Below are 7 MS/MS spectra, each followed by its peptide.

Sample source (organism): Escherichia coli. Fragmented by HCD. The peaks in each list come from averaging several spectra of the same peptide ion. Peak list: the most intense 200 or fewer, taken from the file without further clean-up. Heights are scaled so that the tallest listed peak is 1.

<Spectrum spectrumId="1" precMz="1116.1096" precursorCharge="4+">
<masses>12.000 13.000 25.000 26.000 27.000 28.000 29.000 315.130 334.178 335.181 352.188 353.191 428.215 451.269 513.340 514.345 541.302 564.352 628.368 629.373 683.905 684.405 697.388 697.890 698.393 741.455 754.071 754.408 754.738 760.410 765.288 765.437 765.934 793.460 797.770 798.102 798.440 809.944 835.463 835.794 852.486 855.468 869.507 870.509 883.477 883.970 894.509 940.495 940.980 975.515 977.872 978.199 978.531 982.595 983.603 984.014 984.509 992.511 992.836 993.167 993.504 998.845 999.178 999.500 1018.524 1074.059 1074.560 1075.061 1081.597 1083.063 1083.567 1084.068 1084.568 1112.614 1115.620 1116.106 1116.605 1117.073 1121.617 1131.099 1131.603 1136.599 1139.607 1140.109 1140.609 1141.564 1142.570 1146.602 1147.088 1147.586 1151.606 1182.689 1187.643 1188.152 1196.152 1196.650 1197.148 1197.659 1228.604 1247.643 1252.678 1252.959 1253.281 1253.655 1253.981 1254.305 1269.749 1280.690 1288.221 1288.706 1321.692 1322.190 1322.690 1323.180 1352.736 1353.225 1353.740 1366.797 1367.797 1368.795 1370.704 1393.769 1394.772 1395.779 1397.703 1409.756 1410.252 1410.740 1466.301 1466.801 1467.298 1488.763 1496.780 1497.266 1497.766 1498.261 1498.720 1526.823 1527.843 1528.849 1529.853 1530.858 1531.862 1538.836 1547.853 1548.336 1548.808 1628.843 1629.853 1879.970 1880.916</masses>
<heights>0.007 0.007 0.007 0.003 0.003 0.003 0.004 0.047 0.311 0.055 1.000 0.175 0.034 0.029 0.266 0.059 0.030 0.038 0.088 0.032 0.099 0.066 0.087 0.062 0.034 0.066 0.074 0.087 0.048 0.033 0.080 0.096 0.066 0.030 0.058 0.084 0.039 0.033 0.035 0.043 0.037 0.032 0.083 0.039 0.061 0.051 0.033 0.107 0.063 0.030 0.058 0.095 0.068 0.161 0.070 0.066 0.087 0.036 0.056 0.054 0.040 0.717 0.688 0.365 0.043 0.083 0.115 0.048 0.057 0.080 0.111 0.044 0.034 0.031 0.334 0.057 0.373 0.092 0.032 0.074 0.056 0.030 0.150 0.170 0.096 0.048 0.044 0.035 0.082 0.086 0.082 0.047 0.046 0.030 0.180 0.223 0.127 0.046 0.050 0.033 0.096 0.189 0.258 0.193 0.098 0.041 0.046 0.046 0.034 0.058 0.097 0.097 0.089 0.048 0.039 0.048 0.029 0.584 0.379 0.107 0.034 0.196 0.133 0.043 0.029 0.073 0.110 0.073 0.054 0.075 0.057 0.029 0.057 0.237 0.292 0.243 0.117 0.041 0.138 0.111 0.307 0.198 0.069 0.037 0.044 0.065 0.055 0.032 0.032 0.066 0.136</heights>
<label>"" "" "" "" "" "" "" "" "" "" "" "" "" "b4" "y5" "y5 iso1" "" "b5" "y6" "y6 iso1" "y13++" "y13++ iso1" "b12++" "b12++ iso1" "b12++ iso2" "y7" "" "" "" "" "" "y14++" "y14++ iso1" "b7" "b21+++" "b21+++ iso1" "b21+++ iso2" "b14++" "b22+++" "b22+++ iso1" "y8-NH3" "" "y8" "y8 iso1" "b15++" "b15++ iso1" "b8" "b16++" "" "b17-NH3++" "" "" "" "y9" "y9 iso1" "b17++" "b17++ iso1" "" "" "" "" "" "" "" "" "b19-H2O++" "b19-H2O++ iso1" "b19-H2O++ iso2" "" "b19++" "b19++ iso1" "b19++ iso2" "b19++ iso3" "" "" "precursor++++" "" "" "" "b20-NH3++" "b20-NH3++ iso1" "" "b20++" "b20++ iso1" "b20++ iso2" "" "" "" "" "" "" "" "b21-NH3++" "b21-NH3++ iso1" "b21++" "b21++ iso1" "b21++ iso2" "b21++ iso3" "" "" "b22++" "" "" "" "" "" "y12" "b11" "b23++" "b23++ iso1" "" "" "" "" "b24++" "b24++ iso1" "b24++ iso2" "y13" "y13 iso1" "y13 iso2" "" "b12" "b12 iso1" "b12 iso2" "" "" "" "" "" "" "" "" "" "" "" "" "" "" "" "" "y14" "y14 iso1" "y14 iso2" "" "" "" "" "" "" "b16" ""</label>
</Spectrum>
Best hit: TLVHLTQTKEELPQFNSPTILLAEN(deam)IYPSTVLQLDPAVVK
Conf.: 0.99
Explained intensity: 42%
Backbone bonds with an ion: 24 of 39
Source protein: PEP-dependent dihydroxyacetone kinase, phosphoryl donor subunit DhaM (dhaM, P37349)
Taxon: Escherichia coli

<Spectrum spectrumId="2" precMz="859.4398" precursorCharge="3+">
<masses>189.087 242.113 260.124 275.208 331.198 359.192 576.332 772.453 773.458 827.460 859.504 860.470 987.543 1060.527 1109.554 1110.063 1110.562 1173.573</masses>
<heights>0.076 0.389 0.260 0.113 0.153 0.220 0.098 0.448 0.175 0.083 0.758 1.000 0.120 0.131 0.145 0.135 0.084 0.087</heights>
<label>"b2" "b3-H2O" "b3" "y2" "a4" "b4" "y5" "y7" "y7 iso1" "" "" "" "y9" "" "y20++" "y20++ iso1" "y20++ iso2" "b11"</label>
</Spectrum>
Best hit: TSAVVEETREAVDTTSQPVATEKK
Conf.: 0.90
Explained intensity: 56%
Backbone bonds with an ion: 8 of 23
Source protein: Protein HemX (hemX, P09127)
Taxon: Escherichia coli

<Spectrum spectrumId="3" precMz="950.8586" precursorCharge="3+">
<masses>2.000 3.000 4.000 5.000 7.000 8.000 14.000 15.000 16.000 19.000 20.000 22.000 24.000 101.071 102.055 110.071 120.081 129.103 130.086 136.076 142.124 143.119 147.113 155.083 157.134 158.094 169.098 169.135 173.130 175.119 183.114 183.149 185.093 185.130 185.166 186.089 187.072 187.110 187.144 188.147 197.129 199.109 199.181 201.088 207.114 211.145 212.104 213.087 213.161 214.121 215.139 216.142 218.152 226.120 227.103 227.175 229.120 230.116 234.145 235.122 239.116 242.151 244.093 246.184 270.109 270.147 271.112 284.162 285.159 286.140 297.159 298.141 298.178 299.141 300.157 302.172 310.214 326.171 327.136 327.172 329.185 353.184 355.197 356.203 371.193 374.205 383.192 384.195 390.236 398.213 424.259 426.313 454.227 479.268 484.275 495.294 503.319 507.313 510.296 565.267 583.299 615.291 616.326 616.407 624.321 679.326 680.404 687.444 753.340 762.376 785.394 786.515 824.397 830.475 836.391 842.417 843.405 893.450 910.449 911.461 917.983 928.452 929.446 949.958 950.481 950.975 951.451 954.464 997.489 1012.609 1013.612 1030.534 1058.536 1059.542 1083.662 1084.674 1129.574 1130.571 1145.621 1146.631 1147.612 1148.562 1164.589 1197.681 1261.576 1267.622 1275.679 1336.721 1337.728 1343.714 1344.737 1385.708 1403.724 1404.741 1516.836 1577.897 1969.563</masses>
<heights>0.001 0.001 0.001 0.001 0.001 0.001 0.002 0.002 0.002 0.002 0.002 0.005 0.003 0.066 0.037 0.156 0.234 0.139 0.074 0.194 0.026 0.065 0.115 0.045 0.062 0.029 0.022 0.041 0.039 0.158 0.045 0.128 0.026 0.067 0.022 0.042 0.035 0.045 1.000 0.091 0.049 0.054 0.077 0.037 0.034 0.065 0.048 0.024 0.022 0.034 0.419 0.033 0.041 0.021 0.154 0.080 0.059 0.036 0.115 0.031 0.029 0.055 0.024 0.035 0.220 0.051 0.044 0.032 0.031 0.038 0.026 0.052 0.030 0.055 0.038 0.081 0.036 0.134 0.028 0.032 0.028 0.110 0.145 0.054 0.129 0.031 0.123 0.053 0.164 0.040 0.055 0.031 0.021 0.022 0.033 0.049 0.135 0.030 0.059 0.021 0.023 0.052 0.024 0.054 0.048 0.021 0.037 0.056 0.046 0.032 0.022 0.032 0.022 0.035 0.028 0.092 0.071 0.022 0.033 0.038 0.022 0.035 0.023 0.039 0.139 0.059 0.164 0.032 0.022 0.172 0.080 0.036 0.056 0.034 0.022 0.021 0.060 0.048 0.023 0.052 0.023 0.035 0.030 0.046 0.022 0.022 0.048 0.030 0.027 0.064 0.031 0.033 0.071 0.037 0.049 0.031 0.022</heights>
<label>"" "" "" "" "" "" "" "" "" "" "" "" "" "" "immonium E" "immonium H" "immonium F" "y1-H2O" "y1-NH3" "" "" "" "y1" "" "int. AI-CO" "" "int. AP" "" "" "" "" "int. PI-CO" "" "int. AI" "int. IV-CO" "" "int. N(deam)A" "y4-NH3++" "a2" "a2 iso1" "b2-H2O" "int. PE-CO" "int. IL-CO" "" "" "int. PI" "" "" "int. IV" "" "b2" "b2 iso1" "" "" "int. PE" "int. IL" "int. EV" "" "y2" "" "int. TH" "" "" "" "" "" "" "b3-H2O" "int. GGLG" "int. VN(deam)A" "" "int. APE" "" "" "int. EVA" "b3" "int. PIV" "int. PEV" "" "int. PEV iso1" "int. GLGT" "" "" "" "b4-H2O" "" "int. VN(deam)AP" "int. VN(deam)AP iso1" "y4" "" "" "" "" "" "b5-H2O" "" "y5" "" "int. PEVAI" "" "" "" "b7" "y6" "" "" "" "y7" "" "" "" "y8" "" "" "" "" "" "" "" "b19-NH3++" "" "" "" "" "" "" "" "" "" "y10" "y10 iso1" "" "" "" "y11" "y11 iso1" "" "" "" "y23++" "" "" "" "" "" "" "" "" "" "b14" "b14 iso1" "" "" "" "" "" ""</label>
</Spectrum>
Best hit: TISSIGGLGTTHFAPIVN(deam)APEVAILGVSK
Conf.: 0.90
Explained intensity: 56%
Backbone bonds with an ion: 14 of 28
Source protein: Dihydrolipoyllysine-residue acetyltransferase component of pyruvate dehydrogenase complex (aceF, P06959)
Taxon: Escherichia coli

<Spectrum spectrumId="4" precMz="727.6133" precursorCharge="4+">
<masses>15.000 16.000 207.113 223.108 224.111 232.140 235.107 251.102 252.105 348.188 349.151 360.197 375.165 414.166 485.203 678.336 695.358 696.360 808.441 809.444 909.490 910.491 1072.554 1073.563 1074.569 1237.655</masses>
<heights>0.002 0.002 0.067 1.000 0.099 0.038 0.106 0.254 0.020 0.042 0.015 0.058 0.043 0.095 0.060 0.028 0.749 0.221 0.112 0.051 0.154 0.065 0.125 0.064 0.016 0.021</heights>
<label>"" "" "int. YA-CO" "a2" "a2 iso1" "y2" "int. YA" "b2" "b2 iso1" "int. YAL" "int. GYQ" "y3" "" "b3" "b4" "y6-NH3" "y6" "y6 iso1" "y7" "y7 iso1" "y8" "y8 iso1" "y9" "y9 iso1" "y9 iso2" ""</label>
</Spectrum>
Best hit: SYYALAESVKN(deam)IFGYQYTIPTHQGR
Conf.: 0.90
Explained intensity: 98%
Backbone bonds with an ion: 9 of 24
Source protein: Tryptophanase (tnaA, P0A853)
Taxon: Escherichia coli

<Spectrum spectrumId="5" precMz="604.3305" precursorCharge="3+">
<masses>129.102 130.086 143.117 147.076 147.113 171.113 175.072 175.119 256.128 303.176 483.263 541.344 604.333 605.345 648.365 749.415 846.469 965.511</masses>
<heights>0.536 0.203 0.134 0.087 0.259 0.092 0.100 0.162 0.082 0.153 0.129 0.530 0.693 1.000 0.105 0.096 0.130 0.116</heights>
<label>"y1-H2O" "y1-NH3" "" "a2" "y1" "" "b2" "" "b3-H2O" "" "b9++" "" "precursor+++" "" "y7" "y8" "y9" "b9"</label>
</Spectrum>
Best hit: SSVGHIRDLPTSGSAAKK
Conf.: 0.90
Explained intensity: 55%
Backbone bonds with an ion: 5 of 17
Source protein: DNA topoisomerase 1 (topA, P06612)
Taxon: Escherichia coli

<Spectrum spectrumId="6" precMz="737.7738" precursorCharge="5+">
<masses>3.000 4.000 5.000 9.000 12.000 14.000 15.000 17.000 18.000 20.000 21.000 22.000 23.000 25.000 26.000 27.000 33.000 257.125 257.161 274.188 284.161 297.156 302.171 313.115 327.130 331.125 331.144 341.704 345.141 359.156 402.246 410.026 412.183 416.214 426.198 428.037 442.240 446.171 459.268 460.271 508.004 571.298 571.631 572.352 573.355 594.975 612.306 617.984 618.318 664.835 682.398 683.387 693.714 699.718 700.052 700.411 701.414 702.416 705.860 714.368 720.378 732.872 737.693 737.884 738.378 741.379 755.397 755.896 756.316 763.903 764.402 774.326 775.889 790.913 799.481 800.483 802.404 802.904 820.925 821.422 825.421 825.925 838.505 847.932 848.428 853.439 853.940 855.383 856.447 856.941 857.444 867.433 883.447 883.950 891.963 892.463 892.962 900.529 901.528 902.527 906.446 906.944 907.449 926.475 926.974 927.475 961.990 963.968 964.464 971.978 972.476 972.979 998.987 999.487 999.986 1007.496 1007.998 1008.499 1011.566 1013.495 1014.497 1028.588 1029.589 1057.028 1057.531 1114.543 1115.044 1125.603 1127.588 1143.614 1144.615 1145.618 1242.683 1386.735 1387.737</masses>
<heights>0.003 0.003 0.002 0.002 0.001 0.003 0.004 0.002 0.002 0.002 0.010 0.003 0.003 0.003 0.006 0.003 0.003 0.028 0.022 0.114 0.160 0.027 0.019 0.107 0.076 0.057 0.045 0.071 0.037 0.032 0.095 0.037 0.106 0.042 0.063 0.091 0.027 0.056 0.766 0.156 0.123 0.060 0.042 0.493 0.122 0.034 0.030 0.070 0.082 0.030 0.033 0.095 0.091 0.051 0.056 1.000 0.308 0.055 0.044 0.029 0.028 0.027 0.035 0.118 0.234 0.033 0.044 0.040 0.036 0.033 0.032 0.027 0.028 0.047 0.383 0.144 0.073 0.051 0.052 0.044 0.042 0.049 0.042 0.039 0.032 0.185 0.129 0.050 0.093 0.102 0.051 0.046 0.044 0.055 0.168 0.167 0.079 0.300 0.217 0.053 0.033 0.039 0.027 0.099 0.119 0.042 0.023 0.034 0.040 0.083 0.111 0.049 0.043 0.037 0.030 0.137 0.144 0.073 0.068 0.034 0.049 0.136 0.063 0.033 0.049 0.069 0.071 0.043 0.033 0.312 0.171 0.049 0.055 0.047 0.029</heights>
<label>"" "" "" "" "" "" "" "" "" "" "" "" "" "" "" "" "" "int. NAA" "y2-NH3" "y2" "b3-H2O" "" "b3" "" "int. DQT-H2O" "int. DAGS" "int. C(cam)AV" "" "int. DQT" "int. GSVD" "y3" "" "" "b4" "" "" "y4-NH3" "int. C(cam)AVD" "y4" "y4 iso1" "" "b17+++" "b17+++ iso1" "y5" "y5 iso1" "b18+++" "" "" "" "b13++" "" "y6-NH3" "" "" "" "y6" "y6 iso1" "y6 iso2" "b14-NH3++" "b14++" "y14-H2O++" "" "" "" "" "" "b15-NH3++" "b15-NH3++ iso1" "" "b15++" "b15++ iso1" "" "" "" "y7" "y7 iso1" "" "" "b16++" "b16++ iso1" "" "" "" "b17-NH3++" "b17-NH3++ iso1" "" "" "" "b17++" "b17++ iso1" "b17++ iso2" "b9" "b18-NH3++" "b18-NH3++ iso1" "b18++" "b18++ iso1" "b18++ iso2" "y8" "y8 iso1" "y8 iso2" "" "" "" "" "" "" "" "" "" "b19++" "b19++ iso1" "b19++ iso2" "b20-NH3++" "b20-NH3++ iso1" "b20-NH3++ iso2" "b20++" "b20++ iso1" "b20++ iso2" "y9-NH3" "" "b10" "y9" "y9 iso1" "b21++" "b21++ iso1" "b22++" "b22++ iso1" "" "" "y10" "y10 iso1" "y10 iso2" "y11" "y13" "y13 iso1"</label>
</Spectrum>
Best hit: TTVNGGTVHFKGEVVNAAC(cam)AVDAGSVDQTVQLGQVR
Conf.: 0.99
Explained intensity: 74%
Backbone bonds with an ion: 25 of 35
Source protein: Type-1 fimbrial protein, A chain (fimA, P04128)
Taxon: Escherichia coli

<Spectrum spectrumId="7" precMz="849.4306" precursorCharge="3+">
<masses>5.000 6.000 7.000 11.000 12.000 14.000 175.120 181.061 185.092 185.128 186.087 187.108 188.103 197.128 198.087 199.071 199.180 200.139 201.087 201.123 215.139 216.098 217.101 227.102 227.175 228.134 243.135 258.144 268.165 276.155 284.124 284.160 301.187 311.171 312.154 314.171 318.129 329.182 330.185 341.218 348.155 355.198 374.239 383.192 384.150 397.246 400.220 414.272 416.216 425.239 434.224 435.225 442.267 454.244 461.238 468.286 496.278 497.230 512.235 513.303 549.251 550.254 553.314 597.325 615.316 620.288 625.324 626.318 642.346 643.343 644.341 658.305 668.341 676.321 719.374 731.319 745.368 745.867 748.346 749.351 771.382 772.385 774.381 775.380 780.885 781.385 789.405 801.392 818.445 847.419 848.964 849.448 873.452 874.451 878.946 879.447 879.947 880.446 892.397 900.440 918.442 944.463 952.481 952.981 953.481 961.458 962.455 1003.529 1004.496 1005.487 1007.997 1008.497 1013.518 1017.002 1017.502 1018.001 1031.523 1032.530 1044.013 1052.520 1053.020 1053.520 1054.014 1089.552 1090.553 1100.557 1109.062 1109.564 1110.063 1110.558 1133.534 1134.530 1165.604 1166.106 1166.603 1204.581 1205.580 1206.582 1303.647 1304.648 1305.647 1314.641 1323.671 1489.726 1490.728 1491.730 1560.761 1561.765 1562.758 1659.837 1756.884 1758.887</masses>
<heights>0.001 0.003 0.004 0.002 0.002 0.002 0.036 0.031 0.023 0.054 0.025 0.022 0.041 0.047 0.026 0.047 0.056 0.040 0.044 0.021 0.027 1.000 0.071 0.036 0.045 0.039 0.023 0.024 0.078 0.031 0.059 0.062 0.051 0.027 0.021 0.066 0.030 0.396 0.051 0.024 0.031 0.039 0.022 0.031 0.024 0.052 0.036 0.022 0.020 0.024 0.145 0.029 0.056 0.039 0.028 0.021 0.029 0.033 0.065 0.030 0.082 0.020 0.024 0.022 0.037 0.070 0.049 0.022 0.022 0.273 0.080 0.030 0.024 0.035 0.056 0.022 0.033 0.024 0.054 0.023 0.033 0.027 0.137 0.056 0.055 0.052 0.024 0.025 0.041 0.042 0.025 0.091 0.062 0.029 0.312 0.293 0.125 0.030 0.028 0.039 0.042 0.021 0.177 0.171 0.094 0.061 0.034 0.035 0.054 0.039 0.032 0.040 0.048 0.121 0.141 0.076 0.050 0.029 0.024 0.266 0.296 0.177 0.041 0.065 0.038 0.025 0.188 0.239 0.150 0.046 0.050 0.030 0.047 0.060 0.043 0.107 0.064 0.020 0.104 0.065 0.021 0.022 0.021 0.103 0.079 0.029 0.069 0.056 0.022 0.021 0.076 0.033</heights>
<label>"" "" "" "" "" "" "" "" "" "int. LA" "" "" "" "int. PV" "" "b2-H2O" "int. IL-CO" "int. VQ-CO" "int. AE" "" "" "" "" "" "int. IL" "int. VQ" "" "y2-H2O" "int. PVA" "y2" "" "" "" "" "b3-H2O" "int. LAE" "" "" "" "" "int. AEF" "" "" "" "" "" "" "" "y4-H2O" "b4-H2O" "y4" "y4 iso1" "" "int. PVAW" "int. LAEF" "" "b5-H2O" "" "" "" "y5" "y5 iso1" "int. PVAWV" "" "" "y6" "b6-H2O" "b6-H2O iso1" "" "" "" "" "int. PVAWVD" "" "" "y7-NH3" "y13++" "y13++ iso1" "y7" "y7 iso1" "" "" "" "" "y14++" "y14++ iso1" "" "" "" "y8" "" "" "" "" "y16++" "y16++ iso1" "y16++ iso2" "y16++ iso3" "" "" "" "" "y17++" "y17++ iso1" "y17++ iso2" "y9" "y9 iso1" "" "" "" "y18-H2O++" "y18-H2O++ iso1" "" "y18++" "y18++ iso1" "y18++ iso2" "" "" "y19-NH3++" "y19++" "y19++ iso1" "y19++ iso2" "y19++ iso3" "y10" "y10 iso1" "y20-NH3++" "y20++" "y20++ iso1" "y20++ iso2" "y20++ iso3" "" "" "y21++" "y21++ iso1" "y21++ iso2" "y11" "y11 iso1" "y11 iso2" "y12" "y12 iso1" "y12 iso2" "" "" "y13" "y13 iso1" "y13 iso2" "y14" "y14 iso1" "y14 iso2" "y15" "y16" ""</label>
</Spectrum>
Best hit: TN(deam)ILAEFPVAWVDKNVQAN(deam)GTEK
Conf.: 0.99
Explained intensity: 58%
Backbone bonds with an ion: 19 of 22
Source protein: Thiosulfate-binding protein (cysP, P16700)
Taxon: Escherichia coli